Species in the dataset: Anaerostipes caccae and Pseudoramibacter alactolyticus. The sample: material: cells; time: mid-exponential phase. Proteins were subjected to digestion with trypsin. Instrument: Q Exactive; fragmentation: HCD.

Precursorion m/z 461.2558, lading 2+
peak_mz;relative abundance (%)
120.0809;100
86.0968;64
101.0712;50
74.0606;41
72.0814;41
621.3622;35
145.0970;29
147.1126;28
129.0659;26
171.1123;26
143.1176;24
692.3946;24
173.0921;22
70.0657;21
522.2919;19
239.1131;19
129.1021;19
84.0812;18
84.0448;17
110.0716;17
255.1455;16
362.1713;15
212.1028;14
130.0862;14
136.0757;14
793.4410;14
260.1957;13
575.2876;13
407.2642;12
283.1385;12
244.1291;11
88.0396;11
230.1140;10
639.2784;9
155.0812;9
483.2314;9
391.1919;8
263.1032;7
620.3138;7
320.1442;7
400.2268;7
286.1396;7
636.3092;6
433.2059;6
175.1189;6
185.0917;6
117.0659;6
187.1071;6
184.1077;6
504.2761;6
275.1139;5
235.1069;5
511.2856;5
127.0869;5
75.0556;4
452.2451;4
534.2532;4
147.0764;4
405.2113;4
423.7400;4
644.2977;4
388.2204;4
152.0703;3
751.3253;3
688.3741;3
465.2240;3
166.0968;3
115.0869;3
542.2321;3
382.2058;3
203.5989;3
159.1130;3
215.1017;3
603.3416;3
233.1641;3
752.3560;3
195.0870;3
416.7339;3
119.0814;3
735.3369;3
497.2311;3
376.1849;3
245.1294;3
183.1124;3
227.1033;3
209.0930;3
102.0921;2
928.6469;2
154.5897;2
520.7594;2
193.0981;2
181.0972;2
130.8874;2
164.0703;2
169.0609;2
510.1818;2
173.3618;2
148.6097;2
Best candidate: GATAVDFIK (prob. 99%)
Modified residues: none
Mass error: +0.3 ppm
Explained intensity: 72%
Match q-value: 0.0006
Protein: Dehydratase large subunit (HMP0721_1963, E6MIX8)
Stretches of unproven order: G1-A2
Peaks accounted for: 72.0814 imm V, 74.0606 imm T, 84.0812 imm K-NH3, 86.0968 imm L/I, 88.0396 imm D, 101.0712 a2, 120.0809 imm F, 129.0659 b2, 129.1021 y1-H2O, 130.0862 y1-NH3, 143.1176 internal AV-CO, 145.0970 internal AT-CO, 147.1126 y1, 155.0812 internal AT-H2O, 171.1123 internal AV, 173.0921 internal AT, 187.1071 internal VD-CO, 212.1028 b3-H2O, 215.1017 internal VD, 230.1140 b3, 235.1069 internal DF-CO, 244.1291 internal ATA, 260.1957 y2, 263.1032 internal DF, 283.1385 b4-H2O, 286.1396 internal AVD, 362.1713 internal VDF, 376.1849 internal DFI, 382.2058 b5-H2O, 388.2204 y7-H2O²⁺, 400.2268 b5, 407.2642 y3, 423.7400 y8-H2O²⁺, 433.2059 internal AVDF, 452.2451 parent-H2O²⁺, 497.2311 b6-H2O, 504.2761 y4-H2O, 522.2919 y4, 603.3416 y5-H2O, 621.3622 y5, 644.2977 b7-H2O, 692.3946 y6, 793.4410 y7